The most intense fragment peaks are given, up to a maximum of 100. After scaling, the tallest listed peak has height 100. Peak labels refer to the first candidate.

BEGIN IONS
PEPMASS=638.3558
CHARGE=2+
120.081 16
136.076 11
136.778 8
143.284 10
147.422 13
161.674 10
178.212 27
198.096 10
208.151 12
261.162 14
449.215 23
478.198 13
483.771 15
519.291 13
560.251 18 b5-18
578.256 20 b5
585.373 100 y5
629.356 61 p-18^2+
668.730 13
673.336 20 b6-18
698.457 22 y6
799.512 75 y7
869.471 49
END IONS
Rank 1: (-17.03)-QDLHTLPISLR
Confidence: high
Modifications: cyclisation to pyroglutamate on the N-terminus
Molecular formula: C57H94N16O17
Calculated monoisotopic mass: 1274.6983 Da
Explained intensity: 55%
Cleavages seen: 3 of 10
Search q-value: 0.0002
From protein: Nesprin-1-like isoform X1 (LOC113497210, A0A7E5VVT2)
Precursor neutral mass: 1274.697 Da
Order not shown by the fragments: Q1-H4, P7-R11

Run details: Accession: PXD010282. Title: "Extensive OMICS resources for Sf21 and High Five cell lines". The study covers Spodoptera frugiperda and Trichoplusia ni. Experimental condition: strain: High Five; material: cells; extract: tryptic peptides, high pH reversed-phase prefractionated; method: MaxQuant Andromeda peak list, HCD FTMS. Peptides were produced with trypsin as the protease. Note that fragments of known charge are reported as if singly charged.